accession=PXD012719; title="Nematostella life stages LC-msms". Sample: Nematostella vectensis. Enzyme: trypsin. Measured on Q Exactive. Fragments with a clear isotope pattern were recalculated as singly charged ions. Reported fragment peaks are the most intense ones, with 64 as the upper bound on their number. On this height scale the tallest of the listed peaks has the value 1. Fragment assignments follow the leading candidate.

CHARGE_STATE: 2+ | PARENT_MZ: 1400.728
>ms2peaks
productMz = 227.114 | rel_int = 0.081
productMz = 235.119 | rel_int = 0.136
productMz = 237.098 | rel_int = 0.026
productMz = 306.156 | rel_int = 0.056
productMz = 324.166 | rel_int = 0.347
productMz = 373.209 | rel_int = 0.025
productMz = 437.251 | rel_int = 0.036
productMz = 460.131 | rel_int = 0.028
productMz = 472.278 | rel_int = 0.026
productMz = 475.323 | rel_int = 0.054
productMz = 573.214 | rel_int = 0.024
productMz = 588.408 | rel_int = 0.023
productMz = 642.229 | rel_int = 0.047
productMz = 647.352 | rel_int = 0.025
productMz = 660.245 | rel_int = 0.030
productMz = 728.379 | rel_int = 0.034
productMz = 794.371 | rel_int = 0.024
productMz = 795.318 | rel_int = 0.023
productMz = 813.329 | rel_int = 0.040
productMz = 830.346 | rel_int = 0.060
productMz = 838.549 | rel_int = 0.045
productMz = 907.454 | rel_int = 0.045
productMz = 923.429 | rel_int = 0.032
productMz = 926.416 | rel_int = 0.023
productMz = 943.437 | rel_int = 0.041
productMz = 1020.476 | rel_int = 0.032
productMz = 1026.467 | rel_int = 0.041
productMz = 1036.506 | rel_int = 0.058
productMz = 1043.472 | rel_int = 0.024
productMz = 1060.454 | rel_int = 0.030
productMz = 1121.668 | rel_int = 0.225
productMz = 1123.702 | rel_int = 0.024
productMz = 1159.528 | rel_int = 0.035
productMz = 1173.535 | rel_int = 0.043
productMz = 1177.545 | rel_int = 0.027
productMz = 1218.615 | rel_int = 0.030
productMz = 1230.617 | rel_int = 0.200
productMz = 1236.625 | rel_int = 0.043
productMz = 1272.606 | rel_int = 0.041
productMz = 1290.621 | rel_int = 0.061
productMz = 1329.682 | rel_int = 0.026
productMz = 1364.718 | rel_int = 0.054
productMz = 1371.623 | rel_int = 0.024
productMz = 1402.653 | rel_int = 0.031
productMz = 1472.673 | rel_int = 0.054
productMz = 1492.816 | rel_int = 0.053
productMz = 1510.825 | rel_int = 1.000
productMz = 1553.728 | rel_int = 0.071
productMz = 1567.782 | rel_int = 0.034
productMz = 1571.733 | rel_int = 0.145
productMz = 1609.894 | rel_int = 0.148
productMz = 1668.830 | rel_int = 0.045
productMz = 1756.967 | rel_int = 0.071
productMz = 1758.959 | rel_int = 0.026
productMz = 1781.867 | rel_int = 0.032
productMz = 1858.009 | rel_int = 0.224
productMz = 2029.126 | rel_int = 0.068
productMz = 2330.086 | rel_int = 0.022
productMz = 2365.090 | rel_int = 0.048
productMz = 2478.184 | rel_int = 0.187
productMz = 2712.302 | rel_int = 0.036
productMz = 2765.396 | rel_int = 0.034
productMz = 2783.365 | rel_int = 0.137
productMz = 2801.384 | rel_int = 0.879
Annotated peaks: [(1510.825, "y13"), (1121.668, "y10"), (1858.009, "y16"), (1609.894, "y14"), (1756.967, "y15"), (1290.621, "b12"), (830.346, "b8"), (475.323, "y4"), (1492.816, "y13-H2O"), (838.549, "y7"), (1173.535, "b11-H2O"), (943.437, "b9"), (1026.467, "b10-H2O"), (1272.606, "b12-H2O"), (813.329, "b8-NH3"), (660.245, "b6"), (460.131, "internal NDDD"), (647.352, "internal PGEHLI"), (573.214, "b5"), (926.416, "b9-NH3"), (588.408, "y5")]
Match: INDDDSLGITFVPYEPGEHLISIKK (confidence 0.90)
Modified residues: none
Chemical formula: C127H198N30O41
Calculated mass: 2799.4331 Da
Matched intensity: 40%
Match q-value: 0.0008
Protein: Calponin-homology (CH) domain-containing protein (NEMVEDRAFT_v1g239614, A7RNL3)
Position in protein: 2203-2227
Species: Nematostella vectensis
Measured neutral mass: 2799.441 Da